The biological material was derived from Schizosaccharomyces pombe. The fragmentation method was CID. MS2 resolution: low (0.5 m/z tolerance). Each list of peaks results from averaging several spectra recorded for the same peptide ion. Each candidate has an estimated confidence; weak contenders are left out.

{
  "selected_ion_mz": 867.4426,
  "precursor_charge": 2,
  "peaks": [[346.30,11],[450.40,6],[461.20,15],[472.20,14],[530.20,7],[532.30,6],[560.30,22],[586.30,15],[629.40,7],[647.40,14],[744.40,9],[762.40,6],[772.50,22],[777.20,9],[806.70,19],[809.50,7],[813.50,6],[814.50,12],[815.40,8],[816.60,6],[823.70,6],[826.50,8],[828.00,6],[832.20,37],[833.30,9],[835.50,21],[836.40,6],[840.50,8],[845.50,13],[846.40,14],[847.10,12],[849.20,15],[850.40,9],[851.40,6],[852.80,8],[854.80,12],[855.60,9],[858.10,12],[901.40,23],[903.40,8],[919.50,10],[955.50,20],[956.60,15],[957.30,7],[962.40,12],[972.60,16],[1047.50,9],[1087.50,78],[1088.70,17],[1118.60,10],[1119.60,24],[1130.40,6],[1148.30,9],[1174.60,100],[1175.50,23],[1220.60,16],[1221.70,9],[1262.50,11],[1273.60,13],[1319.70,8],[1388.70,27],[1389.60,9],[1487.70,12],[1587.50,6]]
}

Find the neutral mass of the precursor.
From (m/z − 1.00728) × 2 we get 1732.871 Da.

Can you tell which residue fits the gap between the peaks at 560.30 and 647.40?
Delta = 87.10; match: serine (S) (residue mass 87.03).

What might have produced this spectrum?
M(ox)VVDVSPAFSVNPIDK, 99%

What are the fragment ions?
472.20 = y4 | 586.30 = y5 | 772.50 = y7 | 919.50 = y8 | 1087.50 = y10 | 1174.60 = y11 | 1273.60 = y12 | 1388.70 = y13 | 1487.70 = y14 | 346.30 = b3 | 461.20 = b4 | 560.30 = b5 | 647.40 = b6 | 744.40 = b7 | 962.40 = b9 | 1262.50 = b12 | 901.40 = y8-H2O | 972.60 = y9-H2O | 629.40 = b6-H2O | 1130.40 = b11-H2O | 532.30 = a5 | 1088.70 = y10 M+1 | 1175.50 = y11 M+1 | 1389.60 = y13 M+1

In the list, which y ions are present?
y4, y5, y7, y8, y10, y11, y12, y13 and y14.

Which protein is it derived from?
Uncharacterized protein C21C3.17c (SPBC21C3.17c, Q9P7K7), residues 126 to 141.

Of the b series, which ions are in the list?
b3, b4, b5, b6, b7, b9 and b12.

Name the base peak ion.
The ion at m/z 1174.60 is y11, corresponding to the last 11 residues (SPAFSVNPIDK), charge 1+.